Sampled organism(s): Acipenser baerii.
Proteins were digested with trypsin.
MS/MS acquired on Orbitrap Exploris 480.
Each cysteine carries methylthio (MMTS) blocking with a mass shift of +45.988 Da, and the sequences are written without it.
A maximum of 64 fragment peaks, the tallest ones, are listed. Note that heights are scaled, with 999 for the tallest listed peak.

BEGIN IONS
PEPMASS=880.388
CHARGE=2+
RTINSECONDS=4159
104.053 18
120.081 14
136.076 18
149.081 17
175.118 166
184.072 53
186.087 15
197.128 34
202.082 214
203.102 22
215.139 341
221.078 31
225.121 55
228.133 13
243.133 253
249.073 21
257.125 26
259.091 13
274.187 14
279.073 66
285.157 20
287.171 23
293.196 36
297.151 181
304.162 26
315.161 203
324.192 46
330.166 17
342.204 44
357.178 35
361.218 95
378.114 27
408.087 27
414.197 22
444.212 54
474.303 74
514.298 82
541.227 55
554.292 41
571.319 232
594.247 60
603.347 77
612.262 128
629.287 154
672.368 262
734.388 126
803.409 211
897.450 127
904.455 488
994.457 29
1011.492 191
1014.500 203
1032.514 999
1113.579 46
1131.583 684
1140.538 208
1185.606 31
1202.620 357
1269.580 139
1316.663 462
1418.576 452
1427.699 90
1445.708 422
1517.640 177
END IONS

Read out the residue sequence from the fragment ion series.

The neutral mass is 1758.761 Da for the 2+ precursor at m/z 880.388.

y fragments, read from the C-terminus, starting with one water and one proton (19.018):
y1 175.118: +156.100 = R
y2 274.187: +99.069 = V
y3 361.218: +87.031 = S
y4 474.303: +113.085 = L/I
y5 603.347: +129.044 = E
y6 734.388: +131.041 = M
y7 897.450: +163.062 = Y
y8 1011.492: +114.042 = N
y9 1140.538: +129.046 = E
y10 1269.580: +129.042 = E
y11 1418.576: +148.996 = C(+45.99)
y12 1517.640: +99.064 = V
Delta mass, final y ion to intact peptide (MH+): 242.13 = a gap that may be E + L/I, or K + N (this step gives no order)

b ladder from the N-terminus, baseline proton = 1.007:
b2 243.133: +242.126 = a gap that may be E + L/I, or K + N (this step gives no order)
b3 342.204: +99.071 = V

These singly charged ions give only part of the sequence: (242.126 Da)VCEENYMELSVR. L is written for L/I.

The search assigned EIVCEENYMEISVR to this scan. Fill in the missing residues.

The gap of 242.126 is EI, calculated 242.127.
Whole peptide: calculated 1758.763 Da, measured 1758.761.

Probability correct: 0.99
Interpreted peaks:
mz,ion
175.118,y1 +R
274.187,y2 +V
361.218,y3 +S
474.303,y4 +I
603.347,y5 +E
734.388,y6 +M
897.450,y7 +Y
1011.492,y8 +N
1140.538,y9 +E
1269.580,y10 +E
1418.576,y11 +C
1517.640,y12 +V
243.133,b2 +EI
342.204,b3 +V
994.457,y8-17
225.121,b2-18
324.192,b3-18
215.139,a2
330.166,int EIS
378.114,int VCE
408.087,int CEE
104.053,imm. M
136.076,imm. Y
Probably mixed in: NSIENAVQTMTGPLER, 2+, precursor 880.43. Ions: b2 202.082, y2 304.162, b4 444.212, y4 514.298, y5 571.319, b6 629.287, y6 672.368, y7 803.409, y8 904.455, y9 1032.514, y10 1131.583, y11 1202.620, y12 1316.663, y13 1445.708